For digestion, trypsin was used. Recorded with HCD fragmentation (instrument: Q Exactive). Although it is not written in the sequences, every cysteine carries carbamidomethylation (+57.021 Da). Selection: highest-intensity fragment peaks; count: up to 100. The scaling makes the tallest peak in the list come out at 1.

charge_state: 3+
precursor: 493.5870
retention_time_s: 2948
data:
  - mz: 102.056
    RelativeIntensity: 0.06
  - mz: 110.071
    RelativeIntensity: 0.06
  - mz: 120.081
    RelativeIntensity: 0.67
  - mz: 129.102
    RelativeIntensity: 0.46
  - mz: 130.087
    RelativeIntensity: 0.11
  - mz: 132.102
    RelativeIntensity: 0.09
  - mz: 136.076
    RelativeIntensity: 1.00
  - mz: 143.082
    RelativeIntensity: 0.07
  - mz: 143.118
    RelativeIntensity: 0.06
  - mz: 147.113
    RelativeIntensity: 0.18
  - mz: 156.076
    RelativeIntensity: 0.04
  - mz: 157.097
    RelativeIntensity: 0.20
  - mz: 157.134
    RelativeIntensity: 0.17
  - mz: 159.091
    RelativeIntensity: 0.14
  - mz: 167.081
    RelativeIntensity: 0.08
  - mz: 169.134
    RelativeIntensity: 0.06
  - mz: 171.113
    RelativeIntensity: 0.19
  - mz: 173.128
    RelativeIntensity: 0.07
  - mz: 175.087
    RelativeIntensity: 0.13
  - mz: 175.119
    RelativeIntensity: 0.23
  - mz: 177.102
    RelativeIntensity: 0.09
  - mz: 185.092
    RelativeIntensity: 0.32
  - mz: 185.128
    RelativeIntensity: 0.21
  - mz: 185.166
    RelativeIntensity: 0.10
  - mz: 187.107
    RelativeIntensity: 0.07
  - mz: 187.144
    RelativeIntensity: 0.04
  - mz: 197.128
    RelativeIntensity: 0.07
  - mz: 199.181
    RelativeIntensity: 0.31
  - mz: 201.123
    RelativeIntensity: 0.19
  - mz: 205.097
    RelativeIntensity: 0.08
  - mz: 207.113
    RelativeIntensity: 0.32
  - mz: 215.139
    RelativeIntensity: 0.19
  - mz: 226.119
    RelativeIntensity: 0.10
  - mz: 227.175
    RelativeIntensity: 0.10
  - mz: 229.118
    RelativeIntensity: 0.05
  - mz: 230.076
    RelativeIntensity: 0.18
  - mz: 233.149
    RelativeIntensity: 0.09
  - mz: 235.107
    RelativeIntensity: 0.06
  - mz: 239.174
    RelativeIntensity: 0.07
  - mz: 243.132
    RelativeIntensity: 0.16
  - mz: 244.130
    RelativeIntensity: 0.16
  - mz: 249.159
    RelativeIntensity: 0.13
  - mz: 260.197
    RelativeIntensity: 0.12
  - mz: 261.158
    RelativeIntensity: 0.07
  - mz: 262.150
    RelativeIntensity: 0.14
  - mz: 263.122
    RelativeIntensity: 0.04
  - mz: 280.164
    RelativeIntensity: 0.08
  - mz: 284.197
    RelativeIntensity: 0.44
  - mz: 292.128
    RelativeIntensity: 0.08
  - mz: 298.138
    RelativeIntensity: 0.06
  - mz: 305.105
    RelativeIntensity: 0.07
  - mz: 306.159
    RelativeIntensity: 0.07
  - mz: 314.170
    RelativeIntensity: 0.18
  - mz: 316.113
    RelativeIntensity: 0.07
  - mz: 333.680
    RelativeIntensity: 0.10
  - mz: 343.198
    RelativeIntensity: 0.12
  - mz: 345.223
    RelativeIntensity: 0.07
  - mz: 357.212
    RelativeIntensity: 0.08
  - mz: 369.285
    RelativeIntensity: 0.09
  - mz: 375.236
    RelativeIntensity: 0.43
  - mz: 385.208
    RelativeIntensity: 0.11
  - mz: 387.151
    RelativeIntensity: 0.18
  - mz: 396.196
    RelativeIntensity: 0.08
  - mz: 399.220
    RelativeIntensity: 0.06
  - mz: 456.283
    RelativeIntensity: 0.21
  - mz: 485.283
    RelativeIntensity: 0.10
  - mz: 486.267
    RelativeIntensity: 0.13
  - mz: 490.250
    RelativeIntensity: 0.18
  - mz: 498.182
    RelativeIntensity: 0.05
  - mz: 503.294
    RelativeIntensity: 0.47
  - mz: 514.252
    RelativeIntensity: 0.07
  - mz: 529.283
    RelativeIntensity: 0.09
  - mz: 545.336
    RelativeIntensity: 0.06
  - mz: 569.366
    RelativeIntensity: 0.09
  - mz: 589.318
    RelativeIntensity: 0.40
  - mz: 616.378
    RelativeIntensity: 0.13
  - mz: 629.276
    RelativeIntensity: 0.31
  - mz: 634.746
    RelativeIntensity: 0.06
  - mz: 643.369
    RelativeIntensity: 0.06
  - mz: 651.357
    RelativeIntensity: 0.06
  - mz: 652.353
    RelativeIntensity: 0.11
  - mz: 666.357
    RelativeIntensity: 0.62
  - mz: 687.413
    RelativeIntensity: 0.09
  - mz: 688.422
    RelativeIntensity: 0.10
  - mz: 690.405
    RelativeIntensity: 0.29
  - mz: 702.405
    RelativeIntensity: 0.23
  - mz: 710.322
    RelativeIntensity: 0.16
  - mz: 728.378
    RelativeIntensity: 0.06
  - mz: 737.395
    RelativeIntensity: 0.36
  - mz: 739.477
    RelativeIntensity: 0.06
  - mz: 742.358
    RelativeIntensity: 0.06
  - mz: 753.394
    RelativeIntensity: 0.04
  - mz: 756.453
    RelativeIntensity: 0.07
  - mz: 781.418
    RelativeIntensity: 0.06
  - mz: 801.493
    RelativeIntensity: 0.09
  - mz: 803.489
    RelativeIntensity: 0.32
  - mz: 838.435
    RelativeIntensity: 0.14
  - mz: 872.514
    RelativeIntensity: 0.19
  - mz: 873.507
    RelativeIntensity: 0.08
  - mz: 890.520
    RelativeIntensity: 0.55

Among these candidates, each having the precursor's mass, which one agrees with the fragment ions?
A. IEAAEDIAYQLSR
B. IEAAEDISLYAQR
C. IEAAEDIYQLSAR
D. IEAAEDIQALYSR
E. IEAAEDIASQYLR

Option: A; peptide: IEAAEDIAYQLSR.

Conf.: 99%
Annotated peaks:
  136.076 imm. Y
  666.357 y5
  503.294 y4
  375.236 y3
  737.395 y6
  629.276 b6
  175.119 y1
  215.139 a2
  387.151 AAED internal
  314.170 b3
  243.132 b2
  262.150 y2
  486.267 y4-NH3
  385.208 b4
  333.680 y5++
  485.283 y4-H2O
  357.212 a4
  316.113 AED internal
  514.252 b5
  742.358 b7
  102.056 imm. E